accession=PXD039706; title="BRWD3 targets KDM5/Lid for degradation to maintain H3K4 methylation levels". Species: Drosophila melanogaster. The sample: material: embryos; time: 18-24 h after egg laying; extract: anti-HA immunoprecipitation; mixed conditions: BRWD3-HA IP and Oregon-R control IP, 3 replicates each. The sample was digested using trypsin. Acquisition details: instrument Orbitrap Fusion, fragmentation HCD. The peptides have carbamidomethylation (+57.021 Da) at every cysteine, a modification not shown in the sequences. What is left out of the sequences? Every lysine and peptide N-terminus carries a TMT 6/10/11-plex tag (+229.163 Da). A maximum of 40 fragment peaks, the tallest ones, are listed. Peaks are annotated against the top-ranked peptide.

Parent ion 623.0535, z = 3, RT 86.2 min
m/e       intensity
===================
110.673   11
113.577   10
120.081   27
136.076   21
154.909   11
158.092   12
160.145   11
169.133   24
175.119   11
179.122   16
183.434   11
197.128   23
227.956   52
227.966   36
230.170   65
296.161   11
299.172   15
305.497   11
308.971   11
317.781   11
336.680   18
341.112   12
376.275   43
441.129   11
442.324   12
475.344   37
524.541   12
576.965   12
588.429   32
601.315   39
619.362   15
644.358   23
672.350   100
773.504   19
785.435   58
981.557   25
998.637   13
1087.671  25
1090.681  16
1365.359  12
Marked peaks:
* 376.275 = y1
* 475.344 = y2
* 588.429 = y3
* 773.504 = y5
* 601.315 = b4
* 672.350 = b5
* 785.435 = b6
* 981.557 = b8
* 644.358 = a5
* 299.172 = int. NAL
* 230.170 = whole tag
Best candidate: ADANALPVLNALVK
Chance of being right: 0.99
Monoisotopic mass: 1866.1344 Da
Mass error: +2.3 ppm
Intensity explained: 49%
Cleavages seen: 8 of 13
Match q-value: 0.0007
Protein match: Methionine--tRNA ligase, cytoplasmic (MetRS, A1ZBE9)
Protein's organism: Drosophila melanogaster
Observed mass: 1866.139 Da